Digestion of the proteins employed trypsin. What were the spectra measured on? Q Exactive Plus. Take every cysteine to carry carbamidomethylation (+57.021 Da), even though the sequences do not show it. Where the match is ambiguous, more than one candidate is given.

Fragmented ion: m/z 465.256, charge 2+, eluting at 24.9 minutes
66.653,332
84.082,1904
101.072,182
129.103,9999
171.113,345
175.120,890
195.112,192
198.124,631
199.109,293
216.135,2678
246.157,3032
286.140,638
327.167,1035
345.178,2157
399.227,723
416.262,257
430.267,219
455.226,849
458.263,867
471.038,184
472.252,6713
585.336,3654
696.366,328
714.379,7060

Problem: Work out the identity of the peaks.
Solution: 175.120 y1 +R; 246.157 y2 +A; 472.252 y4 +PE; 585.336 y5 +I; 714.379 y6 +E; 216.135 b2 +SK; 345.178 b3 +E; 458.263 b4 +I; 455.226 y4-17; 696.366 y6-18; 198.124 b2-18; 199.109 b2-17; 327.167 b3-18; 430.267 a4; 84.082 K-17 immonium

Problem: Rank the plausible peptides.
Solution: SKEIPEAR
Probability: 98%
Other candidates: none

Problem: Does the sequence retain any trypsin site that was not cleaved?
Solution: Yes, 1; the enzyme did not cut after K2.

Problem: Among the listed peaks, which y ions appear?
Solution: y1, y2, y4, y5 and y6.